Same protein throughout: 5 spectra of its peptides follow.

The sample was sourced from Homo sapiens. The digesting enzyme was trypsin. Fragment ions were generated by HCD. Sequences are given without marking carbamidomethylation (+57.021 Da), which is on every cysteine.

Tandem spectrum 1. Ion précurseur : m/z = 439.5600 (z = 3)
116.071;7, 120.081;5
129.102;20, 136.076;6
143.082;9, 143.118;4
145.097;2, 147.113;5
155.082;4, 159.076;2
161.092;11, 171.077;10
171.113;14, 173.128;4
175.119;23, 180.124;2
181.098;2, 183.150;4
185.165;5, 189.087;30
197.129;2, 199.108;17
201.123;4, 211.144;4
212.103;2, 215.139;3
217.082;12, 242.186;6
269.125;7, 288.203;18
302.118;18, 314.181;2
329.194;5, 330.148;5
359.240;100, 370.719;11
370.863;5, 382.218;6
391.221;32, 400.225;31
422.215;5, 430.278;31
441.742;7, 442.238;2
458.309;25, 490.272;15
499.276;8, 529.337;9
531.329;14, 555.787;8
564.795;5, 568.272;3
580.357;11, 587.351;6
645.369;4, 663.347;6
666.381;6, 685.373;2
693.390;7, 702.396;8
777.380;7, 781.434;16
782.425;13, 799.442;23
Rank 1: STMPTPGNTAALR (confidence 0.99)
Marked peaks:
116.071;7 <none>, 120.081;5 <none>
129.102;20 <none>, 136.076;6 <none>
143.082;9 <internal AA>, 143.118;4 <none>
145.097;2 <none>, 147.113;5 <none>
155.082;4 <internal PG>, 159.076;2 <none>
161.092;11 <a2>, 171.077;10 <b2-H2O>
171.113;14 <internal PT-CO>, 173.128;4 <none>
175.119;23 <y1>, 180.124;2 <y3(2+)>
181.098;2 <internal PT-H2O>, 183.150;4 <none>
185.165;5 <none>, 189.087;30 <b2>
197.129;2 <none>, 199.108;17 <internal PT>
201.123;4 <none>, 211.144;4 <none>
212.103;2 <none>, 215.139;3 <none>
217.082;12 <none>, 242.186;6 <none>
269.125;7 <internal PGN>, 288.203;18 <y2>
302.118;18 <b3-H2O>, 314.181;2 <y6-H2O(2+)>
329.194;5 <none>, 330.148;5 <internal TMP>
359.240;100 <y3>, 370.719;11 <none>
370.863;5 <none>, 382.218;6 <none>
391.221;32 <y8-H2O(2+)>, 400.225;31 <y8(2+)>
422.215;5 <none>, 430.278;31 <y4>
441.742;7 <y9-H2O(2+)>, 442.238;2 <y9-NH3(2+)>
458.309;25 <none>, 490.272;15 <y10-H2O(2+)>
499.276;8 <y10(2+)>, 529.337;9 <none>
531.329;14 <y5>, 555.787;8 <y11-H2O(2+)>
564.795;5 <y11(2+)>, 568.272;3 <internal PTPGNT>
580.357;11 <none>, 587.351;6 <none>
645.369;4 <y6>, 663.347;6 <none>
666.381;6 <none>, 685.373;2 <none>
693.390;7 <none>, 702.396;8 <y7>
777.380;7 <none>, 781.434;16 <y8-H2O>
782.425;13 <none>, 799.442;23 <y8>

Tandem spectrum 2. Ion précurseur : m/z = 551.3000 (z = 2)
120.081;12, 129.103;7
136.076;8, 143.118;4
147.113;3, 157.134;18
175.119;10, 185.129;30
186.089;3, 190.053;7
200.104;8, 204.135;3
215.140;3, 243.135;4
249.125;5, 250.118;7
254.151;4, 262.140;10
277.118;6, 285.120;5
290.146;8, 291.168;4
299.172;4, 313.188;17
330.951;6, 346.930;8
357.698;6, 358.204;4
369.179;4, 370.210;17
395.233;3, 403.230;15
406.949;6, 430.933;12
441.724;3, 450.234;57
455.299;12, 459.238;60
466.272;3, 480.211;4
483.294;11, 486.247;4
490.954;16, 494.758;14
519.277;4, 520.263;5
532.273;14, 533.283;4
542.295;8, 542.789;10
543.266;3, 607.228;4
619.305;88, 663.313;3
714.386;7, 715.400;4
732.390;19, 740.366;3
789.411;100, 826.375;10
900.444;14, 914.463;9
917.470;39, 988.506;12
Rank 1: LAQGISQ[Deamidated]LDR (confidence 0.99)
Marked peaks:
120.081;12 <none>, 129.103;7 <none>
136.076;8 <none>, 143.118;4 <none>
147.113;3 <none>, 157.134;18 <a2>
175.119;10 <y1>, 185.129;30 <b2>
186.089;3 <internal QG>, 190.053;7 <none>
200.104;8 <internal AQ>, 204.135;3 <none>
215.140;3 <internal Q[Deamidated]L-CO>, 243.135;4 <internal Q[Deamidated]L>
249.125;5 <none>, 250.118;7 <none>
254.151;4 <none>, 262.140;10 <none>
277.118;6 <none>, 285.120;5 <none>
290.146;8 <y2>, 291.168;4 <none>
299.172;4 <internal QGI>, 313.188;17 <b3>
330.951;6 <none>, 346.930;8 <none>
357.698;6 <none>, 358.204;4 <none>
369.179;4 <none>, 370.210;17 <b4>
395.233;3 <none>, 403.230;15 <y3>
406.949;6 <none>, 430.933;12 <none>
441.724;3 <none>, 450.234;57 <y8-H2O(2+)>
455.299;12 <a5>, 459.238;60 <y8(2+)>
466.272;3 <b5-NH3>, 480.211;4 <none>
483.294;11 <b5>, 486.247;4 <y9-NH3(2+)>
490.954;16 <none>, 494.758;14 <y9(2+)>
519.277;4 <none>, 520.263;5 <none>
532.273;14 <y4>, 533.283;4 <none>
542.295;8 <precursor-H2O(2+)>, 542.789;10 <precursor-NH3(2+)>
543.266;3 <none>, 607.228;4 <none>
619.305;88 <y5>, 663.313;3 <none>
714.386;7 <y6-H2O>, 715.400;4 <none>
732.390;19 <y6>, 740.366;3 <none>
789.411;100 <y7>, 826.375;10 <none>
900.444;14 <y8-NH3>, 914.463;9 <none>
917.470;39 <y8>, 988.506;12 <y9>

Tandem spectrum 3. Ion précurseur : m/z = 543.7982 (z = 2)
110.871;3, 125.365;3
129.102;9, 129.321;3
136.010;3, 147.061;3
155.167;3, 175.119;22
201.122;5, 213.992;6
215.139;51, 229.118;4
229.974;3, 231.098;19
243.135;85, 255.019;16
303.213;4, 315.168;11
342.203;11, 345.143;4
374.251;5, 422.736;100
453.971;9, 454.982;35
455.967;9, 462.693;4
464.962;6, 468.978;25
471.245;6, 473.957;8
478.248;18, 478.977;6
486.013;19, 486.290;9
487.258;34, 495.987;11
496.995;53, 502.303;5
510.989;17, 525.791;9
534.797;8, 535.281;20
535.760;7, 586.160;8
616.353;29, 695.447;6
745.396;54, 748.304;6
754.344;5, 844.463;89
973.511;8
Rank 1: LEVENQAKR (confidence 0.99)
Marked peaks:
110.871;3 <none>, 125.365;3 <none>
129.102;9 <none>, 129.321;3 <none>
136.010;3 <none>, 147.061;3 <none>
155.167;3 <none>, 175.119;22 <y1>
201.122;5 <internal EV-CO>, 213.992;6 <none>
215.139;51 <a2>, 229.118;4 <internal EV>
229.974;3 <none>, 231.098;19 <none>
243.135;85 <b2>, 255.019;16 <none>
303.213;4 <y2>, 315.168;11 <none>
342.203;11 <b3>, 345.143;4 <none>
374.251;5 <y3>, 422.736;100 <y7(2+)>
453.971;9 <none>, 454.982;35 <none>
455.967;9 <none>, 462.693;4 <none>
464.962;6 <none>, 468.978;25 <none>
471.245;6 <b4>, 473.957;8 <none>
478.248;18 <y8-H2O(2+)>, 478.977;6 <none>
486.013;19 <none>, 486.290;9 <none>
487.258;34 <y8(2+)>, 495.987;11 <none>
496.995;53 <none>, 502.303;5 <none>
510.989;17 <none>, 525.791;9 <none>
534.797;8 <precursor-H2O(2+)>, 535.281;20 <precursor-NH3(2+)>
535.760;7 <none>, 586.160;8 <none>
616.353;29 <y5>, 695.447;6 <none>
745.396;54 <y6>, 748.304;6 <none>
754.344;5 <none>, 844.463;89 <y7>
973.511;8 <y8>

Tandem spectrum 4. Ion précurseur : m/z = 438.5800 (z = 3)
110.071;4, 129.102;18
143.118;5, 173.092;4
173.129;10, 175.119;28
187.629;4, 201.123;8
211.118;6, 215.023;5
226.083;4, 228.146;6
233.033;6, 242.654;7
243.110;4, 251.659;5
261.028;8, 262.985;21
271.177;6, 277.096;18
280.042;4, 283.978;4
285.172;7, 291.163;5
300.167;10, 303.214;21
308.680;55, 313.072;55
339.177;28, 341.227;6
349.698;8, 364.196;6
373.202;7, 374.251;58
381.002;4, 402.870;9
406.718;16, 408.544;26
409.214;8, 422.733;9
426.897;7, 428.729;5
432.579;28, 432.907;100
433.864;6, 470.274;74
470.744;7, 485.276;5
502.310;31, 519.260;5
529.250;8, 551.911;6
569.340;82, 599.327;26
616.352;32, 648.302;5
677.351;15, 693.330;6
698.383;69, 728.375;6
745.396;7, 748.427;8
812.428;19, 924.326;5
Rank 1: ARLEVENQAKR (confidence 0.99)
Marked peaks:
110.071;4 <none>, 129.102;18 <none>
143.118;5 <none>, 173.092;4 <none>
173.129;10 <none>, 175.119;28 <y1>
187.629;4 <y3(2+)>, 201.123;8 <none>
211.118;6 <b2-NH3>, 215.023;5 <none>
226.083;4 <none>, 228.146;6 <b2>
233.033;6 <none>, 242.654;7 <none>
243.110;4 <internal NQ>, 251.659;5 <y4(2+)>
261.028;8 <none>, 262.985;21 <none>
271.177;6 <none>, 277.096;18 <none>
280.042;4 <none>, 283.978;4 <none>
285.172;7 <b5(2+)>, 291.163;5 <none>
300.167;10 <y5-NH3(2+)>, 303.214;21 <y2>
308.680;55 <y5(2+)>, 313.072;55 <none>
339.177;28 <none>, 341.227;6 <b3>
349.698;8 <b6(2+)>, 364.196;6 <y6-H2O(2+)>
373.202;7 <y6(2+)>, 374.251;58 <y3>
381.002;4 <none>, 402.870;9 <none>
406.718;16 <b7(2+)>, 408.544;26 <none>
409.214;8 <none>, 422.733;9 <y7(2+)>
426.897;7 <none>, 428.729;5 <none>
432.579;28 <precursor-H2O(3+)>, 432.907;100 <precursor-NH3(3+)>
433.864;6 <none>, 470.274;74 <b4>
470.744;7 <b8(2+)>, 485.276;5 <none>
502.310;31 <y4>, 519.260;5 <none>
529.250;8 <none>, 551.911;6 <none>
569.340;82 <b5>, 599.327;26 <y5-NH3>
616.352;32 <y5>, 648.302;5 <none>
677.351;15 <none>, 693.330;6 <none>
698.383;69 <b6>, 728.375;6 <y6-NH3>
745.396;7 <y6>, 748.427;8 <none>
812.428;19 <b7>, 924.326;5 <none>

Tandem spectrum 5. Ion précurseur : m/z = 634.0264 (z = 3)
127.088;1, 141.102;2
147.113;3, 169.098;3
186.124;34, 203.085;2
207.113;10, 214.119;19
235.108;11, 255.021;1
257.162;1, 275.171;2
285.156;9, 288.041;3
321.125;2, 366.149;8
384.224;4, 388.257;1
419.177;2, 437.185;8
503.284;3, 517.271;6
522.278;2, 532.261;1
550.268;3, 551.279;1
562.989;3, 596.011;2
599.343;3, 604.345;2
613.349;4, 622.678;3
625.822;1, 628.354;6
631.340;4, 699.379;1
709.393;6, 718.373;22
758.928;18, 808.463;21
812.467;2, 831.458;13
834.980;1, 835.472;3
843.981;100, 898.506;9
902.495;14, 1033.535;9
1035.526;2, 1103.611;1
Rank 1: NVAVVNSLYKLHQSVTK (confidence 0.99)
Marked peaks:
127.088;1 <none>, 141.102;2 <none>
147.113;3 <y1>, 169.098;3 <none>
186.124;34 <a2>, 203.085;2 <none>
207.113;10 <none>, 214.119;19 <b2>
235.108;11 <none>, 255.021;1 <none>
257.162;1 <a3>, 275.171;2 <none>
285.156;9 <b3>, 288.041;3 <none>
321.125;2 <none>, 366.149;8 <none>
384.224;4 <b4>, 388.257;1 <none>
419.177;2 <none>, 437.185;8 <none>
503.284;3 <none>, 517.271;6 <none>
522.278;2 <none>, 532.261;1 <none>
550.268;3 <none>, 551.279;1 <none>
562.989;3 <y15(3+)>, 596.011;2 <y16(3+)>
599.343;3 <none>, 604.345;2 <none>
613.349;4 <none>, 622.678;3 <none>
625.822;1 <none>, 628.354;6 <precursor-NH3(3+)>
631.340;4 <none>, 699.379;1 <y6>
709.393;6 <y12(2+)>, 718.373;22 <none>
758.928;18 <y13(2+)>, 808.463;21 <y14(2+)>
812.467;2 <y7>, 831.458;13 <none>
834.980;1 <y15-H2O(2+)>, 835.472;3 <y15-NH3(2+)>
843.981;100 <y15(2+)>, 898.506;9 <none>
902.495;14 <none>, 1033.535;9 <none>
1035.526;2 <none>, 1103.611;1 <y9>

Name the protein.
Conserved oligomeric Golgi complex subunit 5 (COG5, Q9UP83).

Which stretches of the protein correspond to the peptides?
LAQGISQLDR (95-104), ARLEVENQAKR (235-245), LEVENQAKR (237-245), STMPTPGNTAALR (315-327), NVAVVNSLYKLHQSVTK (577-593).

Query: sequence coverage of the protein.
Residue count: 51 covered of 860 total (6%).